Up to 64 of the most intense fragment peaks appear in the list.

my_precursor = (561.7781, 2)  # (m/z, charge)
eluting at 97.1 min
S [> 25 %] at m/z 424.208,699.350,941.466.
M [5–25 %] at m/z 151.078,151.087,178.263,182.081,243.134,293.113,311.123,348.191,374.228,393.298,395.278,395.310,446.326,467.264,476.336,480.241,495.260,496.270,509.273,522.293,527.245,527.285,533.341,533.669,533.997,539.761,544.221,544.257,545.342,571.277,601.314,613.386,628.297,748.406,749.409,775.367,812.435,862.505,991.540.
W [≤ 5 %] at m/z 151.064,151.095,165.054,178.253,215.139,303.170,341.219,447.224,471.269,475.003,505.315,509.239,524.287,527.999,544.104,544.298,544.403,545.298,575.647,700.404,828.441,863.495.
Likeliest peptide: ALYFGFLEY
Confidence: 0.99
Modified residues: none
Formula: C58H75N9O14
Calculated monoisotopic mass: 1121.5433 Da
Bonds covered: 6 of 8
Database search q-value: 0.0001
Protein: Anoctamin-10 (ANO10, Q9NW15)
Species: Homo sapiens
Observed mass: 1121.542 Da
Peak assignments:
* 182.08 = y1
* 215.14 = int LE-CO
* 243.13 = int LE
* 293.11 = y2-H2O
* 311.12 = y2
* 348.19 = b3
* 424.21 = y3
* 447.22 = int GFLE
* 467.26 = a4
* 495.26 = b4
* 571.28 = y4
* 628.30 = y5
* 699.35 = b6
* 775.37 = y6
* 812.44 = b7

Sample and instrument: The sample analysed here came from Homo sapiens. No protease was added before measurement. Fragmentation was carried out by CID, with Orbitrap Fusion Lumos as the instrument.